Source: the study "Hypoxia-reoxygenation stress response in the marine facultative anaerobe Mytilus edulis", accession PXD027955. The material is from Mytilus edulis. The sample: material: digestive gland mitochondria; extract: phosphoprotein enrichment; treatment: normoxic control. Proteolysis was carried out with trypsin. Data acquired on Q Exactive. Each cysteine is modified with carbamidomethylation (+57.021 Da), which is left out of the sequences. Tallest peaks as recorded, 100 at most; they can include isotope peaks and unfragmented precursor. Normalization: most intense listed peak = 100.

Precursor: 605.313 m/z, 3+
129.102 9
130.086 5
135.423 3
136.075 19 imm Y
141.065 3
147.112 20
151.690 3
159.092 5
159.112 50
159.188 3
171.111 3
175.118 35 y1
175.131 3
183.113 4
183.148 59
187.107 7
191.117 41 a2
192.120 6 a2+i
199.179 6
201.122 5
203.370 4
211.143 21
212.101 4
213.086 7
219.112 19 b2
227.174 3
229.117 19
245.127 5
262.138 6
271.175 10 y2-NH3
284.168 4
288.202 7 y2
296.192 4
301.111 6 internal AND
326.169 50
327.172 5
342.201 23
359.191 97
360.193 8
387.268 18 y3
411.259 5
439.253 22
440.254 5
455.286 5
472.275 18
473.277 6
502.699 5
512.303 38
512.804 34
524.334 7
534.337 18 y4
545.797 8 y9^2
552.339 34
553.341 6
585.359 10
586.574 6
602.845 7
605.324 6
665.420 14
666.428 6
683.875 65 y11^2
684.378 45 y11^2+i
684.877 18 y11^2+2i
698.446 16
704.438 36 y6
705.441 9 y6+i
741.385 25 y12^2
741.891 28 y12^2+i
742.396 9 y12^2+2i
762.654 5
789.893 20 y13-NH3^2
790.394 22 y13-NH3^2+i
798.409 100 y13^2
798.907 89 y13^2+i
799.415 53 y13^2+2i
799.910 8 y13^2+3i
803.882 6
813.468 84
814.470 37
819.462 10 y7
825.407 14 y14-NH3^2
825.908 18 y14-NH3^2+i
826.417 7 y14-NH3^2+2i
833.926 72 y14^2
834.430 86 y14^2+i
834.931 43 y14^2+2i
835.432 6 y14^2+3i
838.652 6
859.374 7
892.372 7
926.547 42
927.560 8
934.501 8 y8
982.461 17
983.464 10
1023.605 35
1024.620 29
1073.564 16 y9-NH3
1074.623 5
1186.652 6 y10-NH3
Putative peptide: FANDYLRDDGLFVLR (0.99)
Elemental formula: C83H124N22O24; Calculated monoisotopic mass: 1812.9159 Da; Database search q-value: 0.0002; Protein match: Innexin (inx, A0A8S3PTP2); Location: 348-362; Measured neutral mass: 1812.917 Da; Residues the ladder does not order: Y5-L6, G10-L11